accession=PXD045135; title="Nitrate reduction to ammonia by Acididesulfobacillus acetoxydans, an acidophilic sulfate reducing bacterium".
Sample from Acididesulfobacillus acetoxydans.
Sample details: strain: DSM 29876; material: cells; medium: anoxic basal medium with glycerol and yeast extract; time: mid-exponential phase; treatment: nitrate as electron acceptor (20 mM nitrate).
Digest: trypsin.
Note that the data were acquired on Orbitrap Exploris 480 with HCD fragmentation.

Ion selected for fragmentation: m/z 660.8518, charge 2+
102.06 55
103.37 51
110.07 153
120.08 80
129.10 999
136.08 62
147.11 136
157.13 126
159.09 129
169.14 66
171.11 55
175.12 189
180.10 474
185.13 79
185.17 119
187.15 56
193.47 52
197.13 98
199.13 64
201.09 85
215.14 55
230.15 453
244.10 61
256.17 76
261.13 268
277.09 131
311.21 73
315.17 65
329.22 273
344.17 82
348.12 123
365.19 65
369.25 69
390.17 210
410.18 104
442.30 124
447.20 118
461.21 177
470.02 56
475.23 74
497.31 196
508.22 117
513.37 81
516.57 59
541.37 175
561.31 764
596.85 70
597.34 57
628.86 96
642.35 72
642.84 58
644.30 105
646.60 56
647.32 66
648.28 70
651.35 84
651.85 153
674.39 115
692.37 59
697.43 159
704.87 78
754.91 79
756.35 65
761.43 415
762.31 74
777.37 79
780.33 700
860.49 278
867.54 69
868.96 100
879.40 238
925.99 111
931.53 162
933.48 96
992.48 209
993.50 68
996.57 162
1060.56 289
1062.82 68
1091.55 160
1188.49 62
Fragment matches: 129.10 -> y(1)-H2O | 561.31 -> y(5) | 761.43 -> y(7) | 860.49 -> y(8) | 261.13 -> b(2) | 390.17 -> b(3) | 497.31 -> y(5)-CH4SO | 461.21 -> b(4) | 931.53 -> y(9) | 996.57 -> y(10)-CH4SO | 697.43 -> y(7)-CH4SO | 651.85 -> parent-H2O++ | 147.11 -> y(1) | 348.12 -> M(ox)EA internal | 447.20 -> M(ox)EAV internal | 674.39 -> y(6) | 197.13 -> b(2)-CH4SO | 867.54 -> y(9)-CH4SO | 365.19 -> y(3) | 102.06 -> imm E
Call: IM(ox)EAVSIPVM(ox)AK 99%
Theoretical neutral mass: 1319.6829 Da
Mass error: +4.7 ppm
Matched intensity: 39%
Backbone bonds with an ion: 8 of 11
Protein: Pyridoxal 5'-phosphate synthase subunit PdxS (pdxS, A0A8S0XAI0)
Residues whose order the peaks leave open: I1-M2, P8-V9, M10-A11